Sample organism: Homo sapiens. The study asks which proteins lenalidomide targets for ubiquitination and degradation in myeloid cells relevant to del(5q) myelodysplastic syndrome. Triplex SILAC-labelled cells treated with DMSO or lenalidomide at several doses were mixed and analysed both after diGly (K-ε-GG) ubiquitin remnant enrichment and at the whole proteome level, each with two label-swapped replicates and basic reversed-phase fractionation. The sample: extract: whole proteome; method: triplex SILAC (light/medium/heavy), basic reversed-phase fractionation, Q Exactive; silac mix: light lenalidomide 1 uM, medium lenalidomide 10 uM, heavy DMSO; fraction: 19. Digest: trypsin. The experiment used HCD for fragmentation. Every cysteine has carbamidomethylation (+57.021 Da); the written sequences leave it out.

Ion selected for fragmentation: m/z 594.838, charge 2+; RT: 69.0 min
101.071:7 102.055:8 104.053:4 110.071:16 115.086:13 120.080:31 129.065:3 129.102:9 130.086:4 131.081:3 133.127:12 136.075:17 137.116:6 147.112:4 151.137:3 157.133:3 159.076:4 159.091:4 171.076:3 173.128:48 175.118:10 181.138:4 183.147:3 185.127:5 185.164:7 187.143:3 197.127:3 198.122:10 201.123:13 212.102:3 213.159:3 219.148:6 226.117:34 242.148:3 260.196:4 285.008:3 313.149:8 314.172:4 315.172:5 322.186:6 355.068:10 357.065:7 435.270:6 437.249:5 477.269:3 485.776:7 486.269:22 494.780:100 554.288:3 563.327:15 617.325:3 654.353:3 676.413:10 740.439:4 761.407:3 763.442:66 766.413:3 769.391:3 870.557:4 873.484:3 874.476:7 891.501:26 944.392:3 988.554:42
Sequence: SLPQSIQLFR [99%]
Mods: none
Formula: C54H89N15O15
Calculated mass: 1187.6663 Da
Share of listed intensity explained: 69%
Bonds covered: 8 of 9
From protein: MutS protein homolog 5 (MSH5, O43196)
Location: 352-361
Residues whose order the peaks leave open: S1-L2
What each peak is: imm Q = 101.071 | imm F = 120.080 | a2 = 173.128 | y1 = 175.118 | int PQ-28 = 198.122 | b2 = 201.123 | int PQ = 226.117 | int IQ = 242.148 | int PQS = 313.149 | y2 = 322.186 | y3 = 435.270 | y7-18^2+ = 437.249 | y8-18^2+ = 485.776 | y8-17^2+ = 486.269 | y8^2+ = 494.780 | int PQSIQ = 554.288 | y4 = 563.327 | y5 = 676.413 | y6 = 763.442 | y7-18 = 873.484 | y7-17 = 874.476 | y7 = 891.501 | y8 = 988.554